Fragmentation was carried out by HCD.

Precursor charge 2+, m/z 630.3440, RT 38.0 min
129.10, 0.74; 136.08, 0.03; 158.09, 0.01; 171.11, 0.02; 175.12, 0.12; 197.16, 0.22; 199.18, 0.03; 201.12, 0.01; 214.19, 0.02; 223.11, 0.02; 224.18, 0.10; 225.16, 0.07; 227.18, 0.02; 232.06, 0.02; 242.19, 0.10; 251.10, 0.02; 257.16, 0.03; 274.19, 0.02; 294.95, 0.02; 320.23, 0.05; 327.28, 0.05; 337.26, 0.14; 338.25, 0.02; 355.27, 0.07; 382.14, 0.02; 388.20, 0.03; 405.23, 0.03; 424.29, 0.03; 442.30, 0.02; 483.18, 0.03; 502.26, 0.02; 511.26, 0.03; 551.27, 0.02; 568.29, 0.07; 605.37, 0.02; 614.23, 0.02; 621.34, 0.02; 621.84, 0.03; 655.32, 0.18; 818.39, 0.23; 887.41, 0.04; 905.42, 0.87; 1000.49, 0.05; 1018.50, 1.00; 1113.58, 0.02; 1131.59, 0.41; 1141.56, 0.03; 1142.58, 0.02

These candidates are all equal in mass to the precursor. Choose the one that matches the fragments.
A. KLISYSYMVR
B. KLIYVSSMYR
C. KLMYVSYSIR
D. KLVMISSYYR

A
b and y ion matches: 13 for A, 6 for B, 4 for C and 4 for D.

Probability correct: 99%
Labelled peaks: 175.12 (y1); 274.19 (y2); 405.23 (y3); 568.29 (y4); 655.32 (y5); 818.39 (y6); 905.42 (y7); 1018.50 (y8); 1131.59 (y9); 242.19 (b2); 355.27 (b3); 442.30 (b4); 605.37 (b5); 158.09 (y1-NH3); 257.16 (y2-NH3); 388.20 (y3-NH3); 551.27 (y4-NH3); 887.41 (y7-H2O); 1000.49 (y8-H2O); 1113.58 (y9-H2O); 224.18 (b2-H2O); 225.16 (b2-NH3); 337.26 (b3-H2O); 338.25 (b3-NH3); 424.29 (b4-H2O); 214.19 (a2); 327.28 (a3); 621.34 (precursor-H2O^2+); 621.84 (precursor-NH3^2+); 199.18 (internal LI-CO); 201.12 (internal IS); 223.11 (internal SY-CO); 227.18 (internal LI); 251.10 (internal SY); 382.14 (internal SYM); 136.08 (immonium Y)